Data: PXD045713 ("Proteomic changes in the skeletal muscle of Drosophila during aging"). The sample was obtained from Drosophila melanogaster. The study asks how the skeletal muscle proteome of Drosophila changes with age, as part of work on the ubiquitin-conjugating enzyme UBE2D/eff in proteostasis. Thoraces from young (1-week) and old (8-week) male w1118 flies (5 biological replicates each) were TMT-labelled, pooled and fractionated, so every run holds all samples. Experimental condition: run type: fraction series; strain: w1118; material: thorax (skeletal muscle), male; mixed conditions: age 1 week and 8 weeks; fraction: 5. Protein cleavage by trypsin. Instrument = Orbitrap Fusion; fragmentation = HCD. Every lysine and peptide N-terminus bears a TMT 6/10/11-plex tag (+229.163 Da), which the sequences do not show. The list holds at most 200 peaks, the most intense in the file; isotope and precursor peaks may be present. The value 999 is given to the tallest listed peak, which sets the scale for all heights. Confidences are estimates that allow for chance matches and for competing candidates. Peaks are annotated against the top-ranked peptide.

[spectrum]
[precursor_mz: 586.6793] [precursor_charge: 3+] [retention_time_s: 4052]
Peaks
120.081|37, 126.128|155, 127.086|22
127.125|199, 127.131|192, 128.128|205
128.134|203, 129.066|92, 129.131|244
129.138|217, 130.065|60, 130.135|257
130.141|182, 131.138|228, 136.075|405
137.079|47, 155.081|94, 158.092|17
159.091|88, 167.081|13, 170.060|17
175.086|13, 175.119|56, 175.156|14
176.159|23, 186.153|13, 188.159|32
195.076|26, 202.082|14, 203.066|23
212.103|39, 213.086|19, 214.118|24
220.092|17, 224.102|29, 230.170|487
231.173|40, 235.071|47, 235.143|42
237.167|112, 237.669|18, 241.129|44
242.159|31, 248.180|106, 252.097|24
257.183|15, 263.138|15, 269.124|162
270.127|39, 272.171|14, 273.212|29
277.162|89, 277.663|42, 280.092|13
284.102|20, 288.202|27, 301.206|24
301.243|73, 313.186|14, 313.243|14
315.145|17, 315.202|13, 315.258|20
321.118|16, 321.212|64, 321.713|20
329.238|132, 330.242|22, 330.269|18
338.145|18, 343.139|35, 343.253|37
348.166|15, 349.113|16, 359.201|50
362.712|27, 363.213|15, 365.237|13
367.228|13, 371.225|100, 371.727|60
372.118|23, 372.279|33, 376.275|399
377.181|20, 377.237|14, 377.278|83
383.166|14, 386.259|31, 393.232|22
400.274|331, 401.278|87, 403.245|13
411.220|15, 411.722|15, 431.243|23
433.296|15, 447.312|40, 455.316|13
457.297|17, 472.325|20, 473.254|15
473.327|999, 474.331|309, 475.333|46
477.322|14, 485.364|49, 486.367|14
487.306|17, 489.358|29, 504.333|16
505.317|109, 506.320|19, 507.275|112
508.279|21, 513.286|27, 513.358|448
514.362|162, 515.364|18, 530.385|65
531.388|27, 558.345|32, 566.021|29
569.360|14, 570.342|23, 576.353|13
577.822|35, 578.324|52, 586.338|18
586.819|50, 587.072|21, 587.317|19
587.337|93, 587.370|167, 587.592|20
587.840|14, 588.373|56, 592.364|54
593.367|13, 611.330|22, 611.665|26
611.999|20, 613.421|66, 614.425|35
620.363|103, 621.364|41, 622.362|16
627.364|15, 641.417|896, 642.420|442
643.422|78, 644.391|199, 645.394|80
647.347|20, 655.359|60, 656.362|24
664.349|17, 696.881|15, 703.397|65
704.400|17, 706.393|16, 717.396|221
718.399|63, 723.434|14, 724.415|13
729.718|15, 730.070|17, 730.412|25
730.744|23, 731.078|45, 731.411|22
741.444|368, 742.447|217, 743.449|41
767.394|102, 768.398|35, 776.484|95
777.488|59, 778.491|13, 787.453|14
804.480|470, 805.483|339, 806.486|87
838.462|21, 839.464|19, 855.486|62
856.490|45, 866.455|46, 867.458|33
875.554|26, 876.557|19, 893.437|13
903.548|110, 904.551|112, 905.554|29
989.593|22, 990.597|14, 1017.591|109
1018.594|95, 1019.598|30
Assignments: 376.275 = y1+; 473.327 = y2+; 237.167 = y2++; 644.391 = y4+; 741.444 = y5+; 371.225 = y5++; 855.486 = y6+; 329.238 = b1+; 400.274 = b2+; 513.358 = b3+; 641.417 = b4+; 804.480 = b5+; 903.548 = b6+; 1017.591 = b7+; 455.316 = y2-H2O+; 569.360 = y3-H2O+; 570.342 = y3-NH3+; 627.364 = y4-NH3+; 724.415 = y5-NH3+; 362.712 = y5-NH3++; 838.462 = y6-NH3+; 787.453 = b5-NH3+; 301.243 = a1+; 372.279 = a2+; 485.364 = a3+; 613.421 = a4+; 776.484 = a5+; 875.554 = a6+; 989.593 = a7+; 127.086 = int PG-CO; 155.081 = int PG; 212.103 = int NP; 214.118 = int VN; 235.143 = int YV-CO; 263.138 = int YV; 269.124 = int NPG; 313.186 = int AIQ; 377.181 = int YVN; 383.166 = int NPGN; 136.075 = Y immonium; 230.170 = tag ion; 126.128 = tag reporter; 127.125 = tag reporter; 127.131 = tag reporter; 128.128 = tag reporter; 128.134 = tag reporter; 129.131 = tag reporter; 129.138 = tag reporter; 130.135 = tag reporter; 130.141 = tag reporter; 131.138 = tag reporter; 137.079 = Y immonium 13C; 231.173 = tag ion 13C; 237.669 = y2++ 13C; 270.127 = int NPG 13C; 330.242 = b1+ 13C; 363.213 = y5-NH3++ 13C; 371.727 = y5++ 13C; 377.278 = y1+ 13C; 401.278 = b2+ 13C; 474.331 = y2+ 13C; 475.333 = y2+ 13C2; 486.367 = a3+ 13C; 514.362 = b3+ 13C; 515.364 = b3+ 13C2; 614.425 = a4+ 13C; 642.420 = b4+ 13C; 643.422 = b4+ 13C2; 645.394 = y4+ 13C; 742.447 = y5+ 13C; 743.449 = y5+ 13C2; 777.488 = a5+ 13C; 778.491 = a5+ 13C2; 805.483 = b5+ 13C; 806.486 = b5+ 13C2; 839.464 = y6-NH3+ 13C; 856.490 = y6+ 13C; 876.557 = a6+ 13C; 904.551 = b6+ 13C; 905.554 = b6+ 13C2; 990.597 = a7+ 13C; 1018.594 = b7+ 13C; 1019.598 = b7+ 13C2
Candidates, best first:
1) VAIQYVNPGNPK [99%]
Modified residues: only the fixed ones | Molecular formula: C75[13C]8H134N18[15N]2O21 | Matched intensity: 74% | Bonds covered: 10 of 11 | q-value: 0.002 | Source protein: Protein Rae1 (Rae1, Q9W2E7) | Protein positions: 222-233 | Species: Drosophila melanogaster | Observed mass: 1757.016 Da | Order not shown by the fragments: G9-N10